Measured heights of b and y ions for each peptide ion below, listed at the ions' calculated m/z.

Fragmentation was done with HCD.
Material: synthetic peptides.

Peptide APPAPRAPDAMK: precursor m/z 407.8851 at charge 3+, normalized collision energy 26
147.1128	11	y1
169.0972	13	b2
266.1499	1	b3
278.1533	3	y2
349.1904	8	y3
437.2325	2	b9^2
443.2342	8	y8^2
478.7527	5	y9^2
527.2791	100	y10^2
575.8055	8	y11^2
885.4611	8	y8
956.4982	2	y9

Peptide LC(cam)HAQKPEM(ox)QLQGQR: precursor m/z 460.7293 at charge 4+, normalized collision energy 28
175.1190	9	y1
180.6031	1	y3^2
206.0941	1	b3^2
244.6324	5	y4^2
274.1220	5	b2
301.1745	2	y5^2
303.1775	3	y2
360.1990	83	y3
369.6894	1	b6^2
371.1723	4	b9^3
411.1809	6	b3
413.8585	19	b10^3
418.2158	1	b7^2
451.5532	4	b11^3
482.2180	4	b4
488.2576	100	y4
522.9317	4	y13^3
551.7691	2	y9^2
556.2548	15	b9^2
601.3416	8	y5
610.2766	9	b5
615.8166	3	y10^2
620.2841	74	b10^2
676.8261	23	b11^2
729.4002	2	y6
738.3716	3	b6

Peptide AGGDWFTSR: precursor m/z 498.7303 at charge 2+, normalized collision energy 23
129.0659	21	b2
175.1190	4	y1
186.0873	13	b3
262.1510	14	y2
301.1143	39	b4
348.6768	12	y5^2
363.1987	50	y3
406.1903	4	y6^2
434.7010	10	y7^2
463.2118	19	y8^2
487.1936	28	b5
510.2671	100	y4
634.2620	12	b6
696.3464	59	y5
735.3097	3	b7
811.3734	15	y6
822.3417	1	b8
868.3948	32	y7
925.4163	23	y8

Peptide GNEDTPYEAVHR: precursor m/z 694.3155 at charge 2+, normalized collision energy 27
172.0717	15	b2
175.1190	8	y1
301.1143	8	b3
312.1779	14	y2
411.2463	7	y3
416.1412	7	b4
436.2247	14	y7^2
482.2834	11	y4
486.7485	14	y8^2
517.1889	22	b5
544.2620	5	y9^2
608.7833	8	y10^2
611.3260	8	y5
614.2416	1	b6
665.8047	2	y11^2
774.3893	7	y6
777.3050	1	b7
871.4421	100	y7
906.3476	1	b8
972.4897	16	y8
977.3847	1	b9
1076.4531	2	b10
1087.5167	14	y9
1213.5120	3	b11
1216.5593	4	y10

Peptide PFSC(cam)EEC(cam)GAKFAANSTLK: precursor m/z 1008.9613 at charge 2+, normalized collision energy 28
147.1128	5	y1
245.1284	14	b2
260.1969	16	y2
332.1605	8	b3
361.2445	14	y3
448.2766	21	y4
492.1911	8	b4
562.3195	21	y5
621.2337	24	b5
633.3566	31	y6
704.3937	29	y7
750.2763	31	b6
785.3267	5	b14^2
843.3847	23	y15^2
851.4622	39	y8
886.9008	100	y16^2
910.3069	14	b7
935.9086	15	b17^2
960.4349	45	y17^2
979.5571	32	y9
1038.3656	33	b9
1050.5942	6	y10
1107.6157	30	y11
1166.4604	20	b10
1267.6464	38	y12
1313.5289	6	b11
1384.5660	8	b12
1396.6890	20	y13
1455.6031	6	b13
1656.6781	5	b15

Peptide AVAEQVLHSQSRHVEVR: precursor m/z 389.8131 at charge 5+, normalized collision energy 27
171.1128	42	b2
175.1190	21	y1
274.1874	34	y2
412.2182	54	y10^3
449.9128	41	y11^3
482.9357	36	y12^3
505.7781	12	y8^2
525.6218	36	y13^3
549.2941	97	y9^2
568.6360	32	y14^3
592.3151	17	y15^3
617.8236	100	y10^2
639.3573	4	y5
674.3657	85	y11^2
723.8998	36	y12^2
787.9291	10	y13^2

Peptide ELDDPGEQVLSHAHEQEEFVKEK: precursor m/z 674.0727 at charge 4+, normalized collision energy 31
147.1128	6	y1
243.1339	6	b2
276.1554	6	y2
404.2504	7	y3
473.1878	2	b4
503.3188	4	y4
583.2904	5	y9^2
646.6620	3	y16^3
650.3872	6	y5
651.8199	4	y10^2
687.3384	4	y11^2
708.6834	8	y18^3
741.0343	100	y19^3
755.8679	7	y12^2
779.3766	9	y20^3
799.3839	18	y13^2
817.7189	5	y21^3
855.9259	18	y14^2
905.4601	16	y15^2
908.4724	3	y7
969.4894	8	y16^2
1034.0107	5	y17^2
1036.5310	3	y8
1062.5215	8	y18^2
1111.0479	3	y19^2
1165.5735	4	y9
1302.6324	3	y10
1373.6696	3	y11